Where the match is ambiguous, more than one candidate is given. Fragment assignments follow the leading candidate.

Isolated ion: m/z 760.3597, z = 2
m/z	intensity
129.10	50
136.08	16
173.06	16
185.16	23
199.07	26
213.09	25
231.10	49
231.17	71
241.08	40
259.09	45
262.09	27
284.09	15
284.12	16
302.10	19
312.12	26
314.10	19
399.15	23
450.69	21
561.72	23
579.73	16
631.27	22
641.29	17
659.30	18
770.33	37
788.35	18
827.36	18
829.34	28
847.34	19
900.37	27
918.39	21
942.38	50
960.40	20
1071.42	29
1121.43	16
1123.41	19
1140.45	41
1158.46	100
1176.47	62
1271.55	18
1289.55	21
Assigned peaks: 173.06: int(GD) | 231.10: a2 | 231.17: y2 | 241.08: b2-H2O | 259.09: b2 | 284.09: int(EGD-H2O) | 302.10: int(EGD) | 312.12: b3-H2O | 399.15: b4-H2O | 579.73: b11-H2O(2+) | 641.29: b6-H2O | 659.30: b6 | 770.33: b7-H2O | 788.35: b7 | 827.36: b8-H2O | 942.38: b9-H2O | 960.40: b9 | 1071.42: b10-H2O | 1158.46: b11-H2O | 1176.47: b11 | 1271.55: b12-H2O | 1289.55: b12
Best match: EEASKNEGDESLVL 0.90
Modified residues: none; Formula: C62H102N16O28; Calculated monoisotopic mass: 1518.7049 Da; Intensity explained: 62%; Bond coverage: 6 of 13; From protein: Guanyl-specific ribonuclease pgl-1 (pgl-1, Q9TZQ3); Species: Caenorhabditis elegans; Observed mass: 1518.705 Da; Stretches of unproven order: A3-N6, G8-D9, E10-S11, V13-L14

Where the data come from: Derived from Caenorhabditis elegans. Experimental condition: strain: syp-4::ha(ie29); gfp::cosa-1(meIs8); genotype: HA-tagged SYP-4, GFP-tagged COSA-1; material: meiotic nuclei from germline; time: young adult (48 hours after L1); medium: peptone-enriched nematode growth medium with E. coli OP50; treatment: bait: anti-HA antibody (SYP-4::HA); extract: anti-HA immunoprecipitation, in-gel digestion. Protein cleavage by chymotrypsin.